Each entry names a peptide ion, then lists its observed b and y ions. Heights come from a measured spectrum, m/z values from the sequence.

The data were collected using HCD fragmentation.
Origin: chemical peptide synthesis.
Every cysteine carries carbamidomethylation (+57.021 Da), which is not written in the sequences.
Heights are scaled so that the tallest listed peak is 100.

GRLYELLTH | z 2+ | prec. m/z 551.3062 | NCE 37
156.077;100.0 y1
214.130;4.2 b2
257.124;27.2 y2
327.214;1.5 b3
366.706;0.8 b6 2+
370.208;2.4 y3
473.771;1.0 b8 2+
483.293;1.0 y4
490.277;3.2 b4
612.335;0.8 y5
619.320;33.5 b5
732.404;27.1 b6
775.398;0.7 y6
845.488;15.0 b7
888.483;0.4 y7
946.536;6.7 b8

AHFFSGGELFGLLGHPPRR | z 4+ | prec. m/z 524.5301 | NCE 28
175.119;3.9 y1
209.103;4.0 b2
263.166;2.4 y4 2+
315.863;1.2 y8 3+
331.696;1.3 y5 2+
334.870;0.3 y9 3+
352.661;0.5 b7 2+
356.172;5.2 b3
360.207;12.5 y6 2+
383.893;7.6 y10 3+
416.749;17.9 y7 2+
417.182;2.1 b8 2+
421.588;1.3 y11 3+
473.291;13.5 y8 2+
473.725;1.4 b9 2+
501.801;100.0 y9 2+
503.240;2.5 b4
525.326;5.5 y4
575.336;88.1 y10 2+
590.272;2.7 b5
631.878;14.9 y11 2+
647.294;2.7 b6
696.399;1.6 y12 2+
704.315;8.3 b7
719.406;0.6 y6
724.910;1.1 y13 2+
753.420;0.6 y14 2+
796.936;2.8 y15 2+
833.358;40.4 b8
946.442;18.7 b9
1150.532;2.1 b11

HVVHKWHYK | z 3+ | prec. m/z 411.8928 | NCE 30
147.113;41.6 y1
237.135;100.0 b2
301.182;26.7 b5 2+
310.176;29.8 y2
336.203;48.0 b3
381.208;15.3 y5 2+
394.222;4.8 b6 2+
447.235;30.5 y3
449.738;23.8 y6 2+
462.751;19.0 b7 2+
473.262;15.6 b4
499.272;12.6 y7 2+
544.283;12.3 b8 2+
548.806;11.1 y8 2+
633.314;43.7 y4
761.409;19.3 y5
898.468;4.4 y6

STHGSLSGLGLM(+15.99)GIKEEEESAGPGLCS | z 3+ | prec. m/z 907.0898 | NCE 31
266.081;100.0 y2
326.146;15.6 b3
379.165;8.8 y3
383.167;12.2 b4
470.199;18.5 b5
533.239;73.0 y5
579.285;11.6 b12 2+
583.283;17.1 b6
590.260;47.3 y6
670.315;12.0 b7
727.337;7.9 b8
840.421;27.1 b9
857.427;12.9 b17 2+
897.442;18.5 b10
921.949;16.4 b18 2+
986.470;26.2 b19 2+
1010.527;16.3 b11
1029.986;15.1 b20 2+
1065.505;9.4 b21 2+
1094.015;35.1 b22 2+
1157.562;20.8 b12
1171.052;25.9 b24 2+
1214.583;16.0 b13
1327.667;28.8 b14